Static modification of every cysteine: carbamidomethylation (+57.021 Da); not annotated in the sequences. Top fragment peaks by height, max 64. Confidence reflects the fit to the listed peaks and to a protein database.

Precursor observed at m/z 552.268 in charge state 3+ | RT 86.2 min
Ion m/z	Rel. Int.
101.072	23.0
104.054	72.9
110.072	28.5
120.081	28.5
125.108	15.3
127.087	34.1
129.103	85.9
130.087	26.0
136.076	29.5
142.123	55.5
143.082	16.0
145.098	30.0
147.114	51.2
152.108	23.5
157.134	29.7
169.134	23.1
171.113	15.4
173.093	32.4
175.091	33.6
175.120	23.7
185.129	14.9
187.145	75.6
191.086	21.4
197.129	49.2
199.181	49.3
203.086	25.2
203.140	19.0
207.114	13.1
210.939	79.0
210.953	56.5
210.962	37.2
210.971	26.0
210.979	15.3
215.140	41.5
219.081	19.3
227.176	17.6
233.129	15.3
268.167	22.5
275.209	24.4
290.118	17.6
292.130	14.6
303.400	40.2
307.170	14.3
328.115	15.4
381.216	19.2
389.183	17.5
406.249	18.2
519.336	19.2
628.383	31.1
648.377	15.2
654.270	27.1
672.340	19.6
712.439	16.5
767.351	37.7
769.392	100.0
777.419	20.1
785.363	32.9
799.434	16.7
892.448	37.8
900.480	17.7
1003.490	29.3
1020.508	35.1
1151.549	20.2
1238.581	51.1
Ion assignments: 101.072: imm. Q | 104.054: imm. M | 129.103: y1-H2O | 130.087: y1-NH3 | 147.114: y1 | 187.145: a2 | 197.129: b2-H2O | 215.140: b2 | 268.167: b3-H2O | 275.209: y2 | 290.118: internal AMS | 406.249: y3 | 519.336: y4 | 648.377: y5 | 777.419: y6 | 892.448: y7 | 1003.490: y8-NH3 | 1020.508: y8 | 1151.549: y9 | 1238.581: y10
Proposed peptides:
1. LTAMSMQDEELMKK (99%)
Calculated mass: 1653.7776 Da
Bonds covered: 11 of 13
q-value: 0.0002
Protein match: Mitochondrial import inner membrane translocase subunit Tim10 (Tim10, Q9W2D6)
Protein positions: 76-89
Measured neutral mass: 1653.782 Da
Stretches of unproven order: L1-T2, A3-M4

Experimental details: Sample origin: Drosophila melanogaster. The protein sample was treated with trypsin for digestion. Ion dissociation was performed by HCD.